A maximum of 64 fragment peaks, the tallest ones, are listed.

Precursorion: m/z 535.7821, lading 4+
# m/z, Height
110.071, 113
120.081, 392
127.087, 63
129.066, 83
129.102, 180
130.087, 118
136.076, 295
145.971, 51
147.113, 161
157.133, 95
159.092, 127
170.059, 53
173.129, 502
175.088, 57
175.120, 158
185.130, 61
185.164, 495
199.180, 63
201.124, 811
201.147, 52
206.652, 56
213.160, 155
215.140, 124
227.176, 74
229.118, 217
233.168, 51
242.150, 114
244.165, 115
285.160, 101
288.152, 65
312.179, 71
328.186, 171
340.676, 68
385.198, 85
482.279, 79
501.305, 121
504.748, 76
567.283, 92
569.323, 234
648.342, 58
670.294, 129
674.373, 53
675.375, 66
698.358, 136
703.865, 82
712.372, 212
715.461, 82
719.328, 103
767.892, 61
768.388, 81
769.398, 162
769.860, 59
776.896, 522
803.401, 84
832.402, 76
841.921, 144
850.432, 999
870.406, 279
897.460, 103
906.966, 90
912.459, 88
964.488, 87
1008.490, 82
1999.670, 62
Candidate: VLDIFEQRLEQAESGLHR
Est. probability: 99%
Mods: none | Calculated mass: 2139.1073 Da | Intensity explained: 62% | Bonds covered: 13 of 17 | Organism: Mus musculus | Stretches of unproven order: V1-L2, R8-E10, G15-L16
Identified fragments:
110.071	immonium H
120.081	immonium F
175.120	y(1)
185.164	a(2)
201.124	LD-CO internal
213.160	b(2)
229.118	LD internal
285.160	y(5)^2+
312.179	y(2)
328.186	b(3)
340.676	y(6)-H2O^2+
385.198	y(7)^2+
482.279	y(4)
504.748	y(9)-H2O^2+
567.283	y(14)^3+
569.323	y(5)
648.342	y(11)^2+
698.358	y(6)
703.865	y(12)-NH3^2+
712.372	y(12)^2+
767.892	y(13)-H2O^2+
768.388	y(13)-NH3^2+
769.398	y(7)
776.896	y(13)^2+
841.921	y(14)-NH3^2+
850.432	y(14)^2+
897.460	y(8)
906.966	y(15)^2+
964.488	y(16)^2+
1008.490	y(9)-H2O

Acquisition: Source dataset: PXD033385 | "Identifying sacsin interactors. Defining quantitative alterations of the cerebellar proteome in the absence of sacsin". The study covers Homo sapiens and Mus musculus. Experimental condition: strain: C57BL/6; material: cerebellum; genotype: Sacs knockout; extract: whole tissue lysate (8 M urea); method: Orbitrap Exploris 480. The protease here was trypsin. The method of fragmentation was HCD.